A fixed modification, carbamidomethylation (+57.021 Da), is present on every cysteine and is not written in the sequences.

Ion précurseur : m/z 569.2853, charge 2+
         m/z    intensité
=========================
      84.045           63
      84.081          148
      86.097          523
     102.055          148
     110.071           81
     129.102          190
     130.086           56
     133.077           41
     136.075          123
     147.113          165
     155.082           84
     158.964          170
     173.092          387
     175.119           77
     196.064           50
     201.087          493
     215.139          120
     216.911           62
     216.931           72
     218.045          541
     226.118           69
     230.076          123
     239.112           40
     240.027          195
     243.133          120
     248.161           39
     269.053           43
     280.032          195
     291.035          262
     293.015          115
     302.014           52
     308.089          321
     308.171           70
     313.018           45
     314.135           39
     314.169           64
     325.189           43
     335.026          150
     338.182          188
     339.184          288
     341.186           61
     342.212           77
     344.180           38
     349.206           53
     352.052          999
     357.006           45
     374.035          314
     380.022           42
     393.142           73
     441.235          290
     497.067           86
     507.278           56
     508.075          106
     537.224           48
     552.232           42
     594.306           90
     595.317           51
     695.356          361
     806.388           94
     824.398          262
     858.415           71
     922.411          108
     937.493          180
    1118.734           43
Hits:
* AEIETSGTTTK 0.99
Calculated monoisotopic mass: 1136.5561 Da; Mass error: -0.0 ppm; Share of listed intensity explained: 38%; Bonds covered: 8 of 10; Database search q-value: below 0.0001; Protein match: Titin isoform X1 (ttn.2, A0AC58GHF7); Location: 15960-15970; Species: Danio rerio; Neutral mass: 1136.556 Da; Residues the ladder does not order: A1-E2, G7-T8
Peaks accounted for:
84.05  immonium E-H2O
84.08  immonium K-NH3
86.10  immonium L/I
102.06  immonium E
129.10  y1-H2O
130.09  y1-NH3
147.11  y1
173.09  a2
201.09  b2
248.16  y2
314.17  b3
339.18  y7-H2O++
344.18  internal IET
349.21  y3
507.28  y5
594.31  y6
695.36  y7
806.39  y8-H2O
824.40  y8
937.49  y9

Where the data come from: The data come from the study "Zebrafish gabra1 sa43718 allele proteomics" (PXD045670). The sample was prepared from Danio rerio. Experimental condition: material: whole brain homogenate. Protein digestion was performed with trypsin. Data acquired on Q Exactive.